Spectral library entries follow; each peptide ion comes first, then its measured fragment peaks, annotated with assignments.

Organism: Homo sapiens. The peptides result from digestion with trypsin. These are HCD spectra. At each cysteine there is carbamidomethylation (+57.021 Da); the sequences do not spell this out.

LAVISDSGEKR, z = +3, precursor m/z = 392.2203
84.08 ... 38 imm. K-NH3
86.10 ... 642 imm. L/I
110.07 ... 27
120.08 ... 38
129.10 ... 45
130.10 ... 11
136.08 ... 44
143.12 ... 66 int. AV-CO
147.11 ... 21
149.02 ... 1000
157.13 ... 186 a2
167.03 ... 190
171.11 ... 38 int. AV
173.13 ... 29 int. IS-CO
175.12 ... 56 y1
185.13 ... 130 b2
185.17 ... 187 int. VI-CO
187.14 ... 22
201.12 ... 30 int. IS
213.16 ... 50 int. VI
247.11 ... 13
288.66 ... 34 y5++
303.21 ... 60 y2
389.69 ... 114 y7++
441.27 ... 12
446.23 ... 116 y8++
489.28 ... 29 y4
495.77 ... 41 y9++
531.29 ... 26 y10++
576.31 ... 97 y5
667.40 ... 10
691.34 ... 49 y6
778.37 ... 233 y7
891.46 ... 52 y8
Assignment confidence: firm

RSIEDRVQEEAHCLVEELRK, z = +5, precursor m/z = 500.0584
102.06 ... 565 imm. E
110.07 ... 564 imm. H
129.10 ... 114 y1-H2O
130.09 ... 87 y1-NH3
133.04 ... 189 imm. C(cam)
147.11 ... 118 y1
208.65 ... 269 y3++
246.13 ... 181 int. CL-CO
259.09 ... 90 int. EE
264.17 ... 269 y4-H2O++
273.17 ... 133 y4++
274.12 ... 108 int. CL
288.20 ... 135
303.21 ... 129 y2
328.69 ... 160 y5-H2O++
341.22 ... 128
357.22 ... 113 b3
395.21 ... 144 y9+++
416.30 ... 378 y3
417.25 ... 82
418.89 ... 220 y10+++
449.48 ... 86
474.91 ... 189
484.24 ... 252 b12+++
486.27 ... 190 b4
489.91 ... 161
492.77 ... 140 b8++
496.46 ... 312 parent-H2O^5
496.66 ... 408 parent-NH3^5
496.86 ... 288 parent-NH3^5 isotope
497.06 ... 176 parent-NH3^5 2nd isotope
497.26 ... 100 parent-NH3^5 3rd isotope
503.51 ... 146
503.76 ... 166
507.25 ... 495
523.79 ... 261 y8++
527.33 ... 85 y4-H2O
528.25 ... 660
537.58 ... 1000 b13+++
543.29 ... 96
544.94 ... 194
545.34 ... 415 y4
557.29 ... 300 b9++
562.30 ... 283
565.95 ... 208
575.28 ... 548 b14+++
588.55 ... 89
592.32 ... 164 y9++
592.80 ... 198
593.05 ... 120
598.97 ... 112
601.30 ... 97 b5
607.81 ... 162
608.30 ... 264 b15+++
621.30 ... 130
621.81 ... 748 b10++
643.33 ... 158
651.31 ... 188 b16+++
656.37 ... 190 y5-H2O
657.32 ... 623 b11++
674.38 ... 628 y5
725.85 ... 455 b12++
760.36 ... 93
773.45 ... 149 y6
Assignment confidence: firm